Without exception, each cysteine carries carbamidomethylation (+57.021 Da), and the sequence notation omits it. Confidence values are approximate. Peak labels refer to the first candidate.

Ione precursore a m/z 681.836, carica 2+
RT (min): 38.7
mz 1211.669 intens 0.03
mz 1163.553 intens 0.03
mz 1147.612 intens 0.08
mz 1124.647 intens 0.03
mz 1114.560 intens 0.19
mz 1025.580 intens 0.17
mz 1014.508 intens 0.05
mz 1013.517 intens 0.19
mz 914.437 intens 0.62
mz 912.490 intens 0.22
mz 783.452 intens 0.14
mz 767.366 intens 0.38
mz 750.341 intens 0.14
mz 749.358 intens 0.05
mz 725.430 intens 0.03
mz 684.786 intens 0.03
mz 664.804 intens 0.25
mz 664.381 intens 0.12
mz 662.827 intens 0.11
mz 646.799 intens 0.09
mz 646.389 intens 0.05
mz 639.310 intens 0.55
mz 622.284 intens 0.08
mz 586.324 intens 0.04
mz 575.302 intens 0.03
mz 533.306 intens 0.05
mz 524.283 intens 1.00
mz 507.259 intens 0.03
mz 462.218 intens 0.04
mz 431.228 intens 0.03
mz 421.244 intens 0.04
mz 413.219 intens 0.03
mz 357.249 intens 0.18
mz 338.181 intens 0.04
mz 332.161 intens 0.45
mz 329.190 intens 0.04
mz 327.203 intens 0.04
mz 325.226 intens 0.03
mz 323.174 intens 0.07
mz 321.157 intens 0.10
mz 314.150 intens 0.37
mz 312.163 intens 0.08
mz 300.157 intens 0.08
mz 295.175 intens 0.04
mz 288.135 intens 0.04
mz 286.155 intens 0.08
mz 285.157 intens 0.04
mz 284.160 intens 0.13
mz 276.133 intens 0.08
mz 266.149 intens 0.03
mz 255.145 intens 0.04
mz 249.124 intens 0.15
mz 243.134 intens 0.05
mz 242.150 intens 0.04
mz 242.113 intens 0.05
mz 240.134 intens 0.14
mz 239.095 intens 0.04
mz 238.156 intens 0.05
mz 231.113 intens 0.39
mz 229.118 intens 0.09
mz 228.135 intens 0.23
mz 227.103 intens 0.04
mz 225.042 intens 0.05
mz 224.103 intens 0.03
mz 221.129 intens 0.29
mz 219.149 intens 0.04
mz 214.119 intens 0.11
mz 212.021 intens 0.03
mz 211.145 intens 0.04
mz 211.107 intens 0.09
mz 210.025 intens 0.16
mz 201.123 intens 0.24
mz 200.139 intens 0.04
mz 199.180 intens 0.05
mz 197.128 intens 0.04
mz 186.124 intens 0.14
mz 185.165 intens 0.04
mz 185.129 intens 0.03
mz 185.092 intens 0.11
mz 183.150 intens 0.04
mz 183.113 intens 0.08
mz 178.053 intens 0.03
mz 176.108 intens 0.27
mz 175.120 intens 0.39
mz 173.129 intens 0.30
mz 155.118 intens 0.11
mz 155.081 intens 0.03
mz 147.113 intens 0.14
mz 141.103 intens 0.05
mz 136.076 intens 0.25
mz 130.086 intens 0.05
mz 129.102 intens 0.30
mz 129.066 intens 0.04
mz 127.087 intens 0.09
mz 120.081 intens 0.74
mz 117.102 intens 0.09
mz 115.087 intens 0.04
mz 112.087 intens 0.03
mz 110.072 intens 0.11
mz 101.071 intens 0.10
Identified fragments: y1+ at 175.120, y2+ at 338.181, y4+ at 524.283, y5+ at 639.310, y6+ at 767.366, y7+ at 914.437, y8+ at 1013.517, y8++ at 507.259, y9+ at 1114.560, b2+ at 249.124, y2-NH3+ at 321.157, y5-NH3+ at 622.284, y6-H2O+ at 749.358, y6-NH3+ at 750.341, b2-H2O+ at 231.113, b3-H2O+ at 332.161, b4-H2O+ at 431.228, a2+ at 221.129, internal-TV-CO at 173.129, internal-TV-H2O at 183.113, internal-TV at 201.123, internal-FQ at 276.133, imm. Q at 101.071, imm. R-NH3 at 112.087, imm. F at 120.081, imm. Y at 136.076
Top hit: FTTVFQN(deam)SVYR [99%]
Elemental formula: C63H91N15O19
Theoretical neutral mass: 1361.6616 Da
Share of listed intensity explained: 53%
From protein: Probable C-mannosyltransferase DPY19L2 (DPY19L2, Q6NUT2)
Residues: 743-753
Taxon: Homo sapiens
Measured neutral mass: 1361.657 Da
Residues whose order the peaks leave open: F1-T2, S8-V9

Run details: The biological source of the sample is Homo sapiens. Sample conditions: material: ejaculated spermatozoa. The fragments were produced by HCD.